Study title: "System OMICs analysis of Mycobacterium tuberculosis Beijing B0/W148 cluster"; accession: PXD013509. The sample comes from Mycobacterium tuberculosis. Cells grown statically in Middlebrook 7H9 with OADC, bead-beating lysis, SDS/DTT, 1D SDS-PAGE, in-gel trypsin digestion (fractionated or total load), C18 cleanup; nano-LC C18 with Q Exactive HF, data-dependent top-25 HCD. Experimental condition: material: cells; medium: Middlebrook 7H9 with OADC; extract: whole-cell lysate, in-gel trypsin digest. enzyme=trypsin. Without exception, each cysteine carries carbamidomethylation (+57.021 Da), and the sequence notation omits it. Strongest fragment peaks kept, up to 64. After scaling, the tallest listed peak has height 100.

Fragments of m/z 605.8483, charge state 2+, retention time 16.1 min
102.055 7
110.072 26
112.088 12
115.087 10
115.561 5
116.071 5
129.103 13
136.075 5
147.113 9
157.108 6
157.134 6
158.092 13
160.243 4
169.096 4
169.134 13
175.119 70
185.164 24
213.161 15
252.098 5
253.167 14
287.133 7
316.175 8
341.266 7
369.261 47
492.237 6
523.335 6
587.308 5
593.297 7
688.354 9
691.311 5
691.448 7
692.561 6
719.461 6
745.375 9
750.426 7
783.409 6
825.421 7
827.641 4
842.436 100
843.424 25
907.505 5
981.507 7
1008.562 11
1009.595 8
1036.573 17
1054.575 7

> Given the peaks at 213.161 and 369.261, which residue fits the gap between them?
For a gap of 156.100, the match is arginine (R), with residue mass 156.101.

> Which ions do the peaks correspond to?
842.436 is y8, 175.119 is y1, 369.261 is b3, 185.164 is a2, 1036.573 is b10, 213.161 is b2, 253.167 is b5-H2O²⁺, 158.092 is y1-NH3, 112.088 is R-NH3 immonium, 688.354 is y6, 745.375 is y7, 341.266 is a3, 102.055 is E immonium, 825.421 is y8-NH3, 981.507 is y9-NH3, 287.133 is y2-NH3, 719.461 is b7, 523.335 is b5, 157.108 is y1-H2O, 492.237 is y4

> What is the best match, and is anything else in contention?
VLRPGPVSTER (confident, 99%)